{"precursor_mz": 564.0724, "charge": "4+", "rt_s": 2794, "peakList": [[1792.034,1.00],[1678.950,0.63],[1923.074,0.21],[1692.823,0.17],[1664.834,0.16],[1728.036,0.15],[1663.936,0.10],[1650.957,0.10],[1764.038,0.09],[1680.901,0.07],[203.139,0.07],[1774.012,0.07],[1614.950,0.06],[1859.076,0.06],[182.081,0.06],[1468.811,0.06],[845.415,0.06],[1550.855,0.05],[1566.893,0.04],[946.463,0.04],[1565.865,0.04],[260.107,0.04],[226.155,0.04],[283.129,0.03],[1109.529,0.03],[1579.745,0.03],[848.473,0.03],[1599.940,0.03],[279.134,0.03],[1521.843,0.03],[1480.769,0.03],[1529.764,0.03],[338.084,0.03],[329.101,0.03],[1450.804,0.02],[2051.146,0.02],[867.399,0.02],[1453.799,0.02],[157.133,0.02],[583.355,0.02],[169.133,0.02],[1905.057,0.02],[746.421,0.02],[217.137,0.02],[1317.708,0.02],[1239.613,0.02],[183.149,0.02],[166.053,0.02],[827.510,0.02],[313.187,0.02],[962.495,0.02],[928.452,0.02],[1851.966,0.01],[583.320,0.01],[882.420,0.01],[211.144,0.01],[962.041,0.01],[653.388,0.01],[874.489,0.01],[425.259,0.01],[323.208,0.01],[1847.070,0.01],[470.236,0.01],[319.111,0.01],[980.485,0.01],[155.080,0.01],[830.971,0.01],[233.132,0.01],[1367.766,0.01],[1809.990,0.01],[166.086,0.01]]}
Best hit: KPPKPVSKM[Oxidation]RMATPLLMQAL
Probability: 0.75
Alternative assignments: KPPKPVSKMRM[Oxidation]ATPLLMQAL 0.20
Protein's organism: Homo sapiens
Fragment ions under the best match: 183.149 (int. PL-CO), 203.139 (y2), 211.144 (int. PL), 226.155 (b2), 260.107 (int. MQ), 313.187 (y3-H2O), 323.208 (b3), 830.971 (b15-H2O(2+)), 962.041 (b17(2+)), 1367.766 (b12), 1450.804 (b13-H2O), 1468.811 (b13), 1565.865 (b14), 1614.950 (b15-CH4SO), 1650.957 (a15), 1678.950 (b15), 1728.036 (b16-CH4SO), 1764.038 (a16), 1774.012 (b16-H2O), 1792.034 (b16), 1859.076 (b17-CH4SO), 1905.057 (b17-H2O), 1923.074 (b17), 2051.146 (b18)

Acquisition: Species listed for the study: Homo sapiens and Human immunodeficiency virus 1. Experimental condition: strain: CD4.221-C*12:02; material: B lymphoblastoid cells; treatment: HIV-1 NL4-3 PolV472A infection; genotype: virus Pol V472A mutant; time: 3 days post infection; extract: HLA class I peptides (W6/32 immunoprecipitation); fraction: even fraction pool. Protease treatment was omitted before the peptides were measured. Run on Q Exactive HF.